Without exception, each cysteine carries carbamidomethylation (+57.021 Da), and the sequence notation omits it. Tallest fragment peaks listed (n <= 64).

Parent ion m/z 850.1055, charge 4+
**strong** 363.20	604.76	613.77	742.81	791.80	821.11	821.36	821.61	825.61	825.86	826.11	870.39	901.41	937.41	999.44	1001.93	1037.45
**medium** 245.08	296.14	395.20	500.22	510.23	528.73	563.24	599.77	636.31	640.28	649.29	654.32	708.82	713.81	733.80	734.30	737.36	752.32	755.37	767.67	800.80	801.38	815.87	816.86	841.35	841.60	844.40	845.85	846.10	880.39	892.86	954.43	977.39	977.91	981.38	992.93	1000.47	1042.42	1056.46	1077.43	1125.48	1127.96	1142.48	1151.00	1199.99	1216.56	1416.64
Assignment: ASHVSTATDEGS[Phospho]TAENEDVAESEVGGGSSSNHAK (confidence 0.80); else ASHVSTATDEGST[Phospho]AENEDVAESEVGGGSSSNHAK (confidence 0.20)
The fragments leave the site open.
Assignments (first sequence): 245.08 int(DE) | 296.14 b3 | 395.20 b4 | 500.22 b10^2+ | 528.73 b11^2+ | 563.24 b12-H3PO4^2+ | 599.77 y13-H2O^2+ | 613.77 b13-H3PO4^2+ | 636.31 b7-H2O | 649.29 b14-H3PO4^2+ | 654.32 b7 | 708.82 y15^2+ | 713.81 b15-H3PO4^2+ | 737.36 b8-H2O | 755.37 b8 | 815.87 y17^2+ | 825.61 precursor-H3PO4^4+ | 825.86 precursor-H3PO4^4+ 13C | 826.11 precursor-H3PO4^4+ 13C2 | 844.40 y9 | 845.85 precursor-NH3^4+ | 846.10 precursor-NH3^4+ 13C | 870.39 b9 | 880.39 y18^2+ | 892.86 b18-H3PO4^2+ | 901.41 y10 | 937.41 y19^2+ | 977.91 b20-H3PO4^2+ | 992.93 y20-H2O^2+ | 999.44 b10 | 1000.47 y11 | 1001.93 y20^2+ | 1037.45 y21^2+ | 1056.46 b11 | 1125.48 b12-H3PO4 | 1151.00 y24-H3PO4^2+ | 1199.99 y24^2+ | 1216.56 y13 | 1416.64 y15

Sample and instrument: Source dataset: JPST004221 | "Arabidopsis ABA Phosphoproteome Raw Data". Taxonomy: Arabidopsis thaliana. Conditions of this sample: strain: Col-0; genotype: wild type; material: root; treatment: abscisic acid (ABA); dose: 50 µM; time: 0 min; extract: phosphopeptide enrichment (HAMMOC). Protease: trypsin. MS instrument: Q Exactive | fragmentation: HCD.